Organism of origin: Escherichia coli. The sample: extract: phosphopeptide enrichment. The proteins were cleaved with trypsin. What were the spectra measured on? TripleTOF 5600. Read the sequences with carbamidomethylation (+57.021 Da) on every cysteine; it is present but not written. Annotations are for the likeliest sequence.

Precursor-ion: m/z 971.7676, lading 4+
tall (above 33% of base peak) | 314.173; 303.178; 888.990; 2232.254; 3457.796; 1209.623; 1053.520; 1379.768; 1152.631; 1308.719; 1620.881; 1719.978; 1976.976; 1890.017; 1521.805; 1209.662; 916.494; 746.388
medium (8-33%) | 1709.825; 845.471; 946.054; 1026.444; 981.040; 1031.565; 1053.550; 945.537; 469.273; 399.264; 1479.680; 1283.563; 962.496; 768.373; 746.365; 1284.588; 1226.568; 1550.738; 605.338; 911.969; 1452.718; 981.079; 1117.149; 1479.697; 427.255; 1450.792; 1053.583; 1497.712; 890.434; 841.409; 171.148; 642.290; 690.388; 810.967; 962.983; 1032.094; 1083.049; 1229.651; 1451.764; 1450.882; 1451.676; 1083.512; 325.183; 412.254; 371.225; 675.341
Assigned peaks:
y2: 303.178
y6: 675.341
y7: 746.388
y9: 916.494
y10: 1053.550
y11: 1152.631
y12: 1209.623
y13: 1308.719
y15: 1450.792
y16: 1521.805
y17: 1620.881
y18: 1719.978
y19(2+): 888.990
y20(2+): 945.537
y21(2+): 981.040
y22(2+): 1031.565
y24: 2232.254
y36: 3457.796
b3: 314.173
b4: 427.255
b17: 1709.825
b18(2+): 911.969
b19(2+): 962.496
b22(2+): 1083.049
b15-H2O(2+): 768.373
b20-H2O: 1976.976
a2: 171.148
a4: 399.264
Top hit: VVDIPQMGTHSTADTVGLTALGVVAAAVGVHAVASAVDQR 99%
Mods: none | Calculated mass: 3883.0262 Da | Mass error: +3.9 ppm | Share of listed intensity explained: 61% | Bonds covered: 20 of 39 | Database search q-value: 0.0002 | Protein match: Hydrogenase-1 small chain (hyaA, P69739) | Location: 312-351 | Organism: Escherichia coli | Order taken from the database: V1-D3, P5-V16, A32-V33, S35-D38, Q39-R40